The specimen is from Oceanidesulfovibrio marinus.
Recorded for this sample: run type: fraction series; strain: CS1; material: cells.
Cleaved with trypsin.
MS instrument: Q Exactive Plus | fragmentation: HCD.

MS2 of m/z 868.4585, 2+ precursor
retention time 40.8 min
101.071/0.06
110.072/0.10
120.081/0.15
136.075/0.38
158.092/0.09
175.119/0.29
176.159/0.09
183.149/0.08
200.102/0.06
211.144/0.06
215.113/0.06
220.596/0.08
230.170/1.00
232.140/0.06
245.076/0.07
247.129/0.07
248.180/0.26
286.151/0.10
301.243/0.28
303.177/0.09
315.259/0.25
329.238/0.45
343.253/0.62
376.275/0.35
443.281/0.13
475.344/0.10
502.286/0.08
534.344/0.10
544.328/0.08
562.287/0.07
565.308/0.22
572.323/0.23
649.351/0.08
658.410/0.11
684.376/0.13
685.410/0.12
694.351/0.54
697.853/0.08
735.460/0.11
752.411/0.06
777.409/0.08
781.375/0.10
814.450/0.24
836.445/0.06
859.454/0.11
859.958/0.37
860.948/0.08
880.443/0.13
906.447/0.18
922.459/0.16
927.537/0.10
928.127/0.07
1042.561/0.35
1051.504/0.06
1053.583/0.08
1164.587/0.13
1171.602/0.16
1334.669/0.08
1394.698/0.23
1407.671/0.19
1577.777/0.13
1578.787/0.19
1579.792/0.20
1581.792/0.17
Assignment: (+229.16)-VNELEIDEYVAGR 99%
Mods: a TMT 6/10/11-plex tag on the N-terminus
Chemical formula: C73[13C]4H123N18[15N]O26
Theoretical neutral mass: 1734.8991 Da
Precursor error: +1.9 ppm
Bond coverage: 12 of 12
Precursor neutral mass: 1734.902 Da
Ion assignments:
imm(Y) 136.075
y1-NH3 158.092
y1 175.119
y2-NH3 215.113
cleaved tag 230.170
y2 232.140
internal DE 245.076
y3-NH3 286.151
a1 301.243
y3 303.177
b1 329.238
b2 443.281
a3 544.328
y5 565.308
b3 572.323
b4 685.410
y6 694.351
b5 814.450
precursor-H2O++ 859.454
y8 922.459
b6 927.537
b7 1042.561
y9 1051.504
y10 1164.587
b8 1171.602
b9 1334.669
y12 1407.671